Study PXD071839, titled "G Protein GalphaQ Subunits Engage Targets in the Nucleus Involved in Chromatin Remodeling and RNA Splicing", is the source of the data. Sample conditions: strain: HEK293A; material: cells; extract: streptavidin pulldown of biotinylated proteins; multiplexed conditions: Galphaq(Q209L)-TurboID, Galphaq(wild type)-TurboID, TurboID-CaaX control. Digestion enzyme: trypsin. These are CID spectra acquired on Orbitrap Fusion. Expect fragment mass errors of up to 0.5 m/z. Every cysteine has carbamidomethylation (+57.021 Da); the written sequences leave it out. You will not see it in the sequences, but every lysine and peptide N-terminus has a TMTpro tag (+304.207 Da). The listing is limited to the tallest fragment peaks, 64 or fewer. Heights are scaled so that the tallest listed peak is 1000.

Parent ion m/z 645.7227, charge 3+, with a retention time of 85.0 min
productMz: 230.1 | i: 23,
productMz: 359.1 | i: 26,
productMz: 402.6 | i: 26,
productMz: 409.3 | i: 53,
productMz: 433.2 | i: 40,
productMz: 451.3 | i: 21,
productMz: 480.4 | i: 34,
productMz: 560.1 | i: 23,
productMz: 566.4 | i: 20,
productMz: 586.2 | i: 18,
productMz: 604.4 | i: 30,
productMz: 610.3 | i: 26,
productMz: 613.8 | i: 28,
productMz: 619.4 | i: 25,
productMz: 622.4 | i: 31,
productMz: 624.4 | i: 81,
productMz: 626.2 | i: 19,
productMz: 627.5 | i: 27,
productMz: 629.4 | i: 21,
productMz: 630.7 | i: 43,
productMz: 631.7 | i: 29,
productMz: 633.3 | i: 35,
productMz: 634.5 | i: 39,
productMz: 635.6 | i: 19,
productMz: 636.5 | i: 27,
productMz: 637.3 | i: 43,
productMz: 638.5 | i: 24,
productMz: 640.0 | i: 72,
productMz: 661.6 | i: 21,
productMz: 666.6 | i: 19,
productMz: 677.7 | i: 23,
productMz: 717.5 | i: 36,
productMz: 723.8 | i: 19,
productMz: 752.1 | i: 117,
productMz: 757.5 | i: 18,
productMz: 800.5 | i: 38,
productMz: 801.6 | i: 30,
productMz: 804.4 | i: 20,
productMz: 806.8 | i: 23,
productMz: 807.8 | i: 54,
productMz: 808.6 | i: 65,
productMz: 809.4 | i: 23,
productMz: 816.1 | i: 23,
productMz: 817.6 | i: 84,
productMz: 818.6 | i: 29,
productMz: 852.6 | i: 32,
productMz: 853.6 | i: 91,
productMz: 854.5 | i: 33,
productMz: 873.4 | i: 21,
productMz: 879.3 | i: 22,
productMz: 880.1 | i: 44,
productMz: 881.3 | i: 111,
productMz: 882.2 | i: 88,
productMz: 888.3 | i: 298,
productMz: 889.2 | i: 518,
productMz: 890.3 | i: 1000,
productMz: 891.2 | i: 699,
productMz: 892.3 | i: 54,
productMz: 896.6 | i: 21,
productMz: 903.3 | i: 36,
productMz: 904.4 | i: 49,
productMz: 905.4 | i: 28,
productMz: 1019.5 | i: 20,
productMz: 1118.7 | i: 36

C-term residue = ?
The residue is arginine (R).

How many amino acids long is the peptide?
Number of residues: 12.

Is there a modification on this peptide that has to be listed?
Nope.

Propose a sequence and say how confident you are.
QGNLSSQVPLKR
Assignment confidence: almost certain, 99%

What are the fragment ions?
y(4)²⁺ = 409.3, b(1) = 433.2, b(3) = 604.4, b(4) = 717.5, y(11)²⁺ = 752.1, y(4)-NH3 = 800.5, b(5) = 804.4, y(4) = 817.6, y(4) 13C = 818.6, b(11)²⁺ = 881.3, b(7) = 1019.5, b(8) = 1118.7

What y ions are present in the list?
y4 and y11.

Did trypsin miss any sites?
Missed cleavage count: 1; located after K11.